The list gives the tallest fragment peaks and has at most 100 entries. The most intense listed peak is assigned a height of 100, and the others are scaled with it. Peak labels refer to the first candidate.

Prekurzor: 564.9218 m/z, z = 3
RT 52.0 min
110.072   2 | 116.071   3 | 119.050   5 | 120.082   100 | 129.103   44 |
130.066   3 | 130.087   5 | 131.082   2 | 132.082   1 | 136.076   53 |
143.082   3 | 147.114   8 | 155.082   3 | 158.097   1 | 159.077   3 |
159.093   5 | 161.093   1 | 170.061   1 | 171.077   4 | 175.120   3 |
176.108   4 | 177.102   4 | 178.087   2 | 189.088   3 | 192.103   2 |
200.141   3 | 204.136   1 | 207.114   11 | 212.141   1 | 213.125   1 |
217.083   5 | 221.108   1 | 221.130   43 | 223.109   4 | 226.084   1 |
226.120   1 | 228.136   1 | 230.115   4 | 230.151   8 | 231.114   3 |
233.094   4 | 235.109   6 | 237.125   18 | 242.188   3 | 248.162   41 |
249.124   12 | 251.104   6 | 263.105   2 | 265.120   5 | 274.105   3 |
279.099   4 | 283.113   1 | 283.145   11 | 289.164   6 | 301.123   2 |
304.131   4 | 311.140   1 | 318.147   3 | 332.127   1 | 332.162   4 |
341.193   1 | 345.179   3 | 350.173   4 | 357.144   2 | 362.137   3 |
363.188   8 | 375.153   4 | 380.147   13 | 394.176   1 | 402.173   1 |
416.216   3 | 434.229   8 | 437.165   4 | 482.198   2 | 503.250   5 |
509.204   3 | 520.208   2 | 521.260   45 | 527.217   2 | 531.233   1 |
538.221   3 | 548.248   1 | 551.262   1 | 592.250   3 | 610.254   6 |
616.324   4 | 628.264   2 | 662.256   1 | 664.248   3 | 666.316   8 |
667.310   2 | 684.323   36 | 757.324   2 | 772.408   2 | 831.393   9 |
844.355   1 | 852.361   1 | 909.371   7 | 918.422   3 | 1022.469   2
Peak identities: y2-NH3++ (116.071); imm. F (120.082); y1-H2O (129.103); y1-NH3 (130.087); SA-CO internal (131.082); imm. Y (136.076); y1 (147.114); SA internal (159.077); DT-CO internal (189.088); FS-CO internal (207.114); DT internal (217.083); a2 (221.130); YS-CO internal (223.109); y2-H2O (230.151); b2-H2O (231.114); YS-H2O internal (233.094); FS internal (235.109); TY-CO internal (237.125); y2 (248.162); b2 (249.124); YS internal (251.104); DF internal (263.105); TY internal (265.120); SAD internal (274.105); YD internal (279.099); FY-CO internal (283.145); FY internal (311.140); b3-H2O (332.162); y3-H2O (345.179); b3 (350.173); TYD-H2O internal (362.137); y3 (363.188); SADT internal (375.153); TYD internal (380.147); y4-H2O (416.216); y4 (434.229); YSAD internal (437.165); y5-H2O (503.250); y5 (521.260); FTYD internal (527.217); b5-H2O (610.254); b5 (628.264); y6-H2O (666.316); y6 (684.323); b6-H2O (757.324); y7 (831.393); b7-H2O (844.355); y8 (918.422)
Peptide: TFTYDFSFYSADTK
Confidence: 0.99
Close rivals: nothing close
Formula: C80H105N15O26; Theoretical neutral mass: 1691.7355 Da; Explained intensity: 82%; Bond coverage: 11 of 13

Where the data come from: The sample comes from Homo sapiens. Proteolytic enzyme: trypsin. Fragmentation method: HCD.